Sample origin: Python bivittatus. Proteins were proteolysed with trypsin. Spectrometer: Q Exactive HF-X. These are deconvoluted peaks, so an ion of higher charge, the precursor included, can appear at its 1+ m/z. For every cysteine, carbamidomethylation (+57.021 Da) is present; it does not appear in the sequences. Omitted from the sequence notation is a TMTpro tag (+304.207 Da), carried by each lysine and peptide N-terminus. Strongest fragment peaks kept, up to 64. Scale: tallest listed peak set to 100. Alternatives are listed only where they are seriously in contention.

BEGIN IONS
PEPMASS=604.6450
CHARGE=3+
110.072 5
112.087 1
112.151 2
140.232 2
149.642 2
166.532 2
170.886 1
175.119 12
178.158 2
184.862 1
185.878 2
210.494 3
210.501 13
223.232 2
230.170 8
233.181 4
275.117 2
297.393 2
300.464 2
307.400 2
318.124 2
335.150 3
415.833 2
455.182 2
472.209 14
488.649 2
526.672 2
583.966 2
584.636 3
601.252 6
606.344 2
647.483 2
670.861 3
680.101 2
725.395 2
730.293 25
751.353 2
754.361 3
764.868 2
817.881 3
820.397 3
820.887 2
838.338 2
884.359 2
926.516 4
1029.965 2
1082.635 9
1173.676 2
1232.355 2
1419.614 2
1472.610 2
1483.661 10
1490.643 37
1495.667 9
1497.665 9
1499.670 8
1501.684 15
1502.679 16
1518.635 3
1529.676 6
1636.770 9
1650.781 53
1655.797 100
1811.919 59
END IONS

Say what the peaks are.
m/z 175.12: y1+ +R
m/z 335.15: y2+ +C
m/z 472.21: y3+ +H
m/z 601.25: y4+ +E
m/z 730.29: y5+ +E
m/z 1082.64: b4+
m/z 606.34: b5++ +E
m/z 670.86: b6++ +E
m/z 318.12: y2-NH3+
m/z 455.18: y3-NH3+
m/z 1811.92: precursor+
m/z 110.07: H immonium
m/z 112.09: R-NH3 immonium

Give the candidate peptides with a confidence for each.
TEKDEEHCR
Assignment confidence: 99%
Other candidates: -

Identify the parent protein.
Proteasomal ubiquitin receptor ADRM1 (ADRM1, A0A9F2RAJ9), residues 113 to 121.

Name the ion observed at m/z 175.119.
m/z 175.119 is labelled y1+, which refers to the last residue (R), charge 1+.

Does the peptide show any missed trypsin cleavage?
Missed cleavage count: 1; located after K3.

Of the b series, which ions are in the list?
b4, b5 and b6.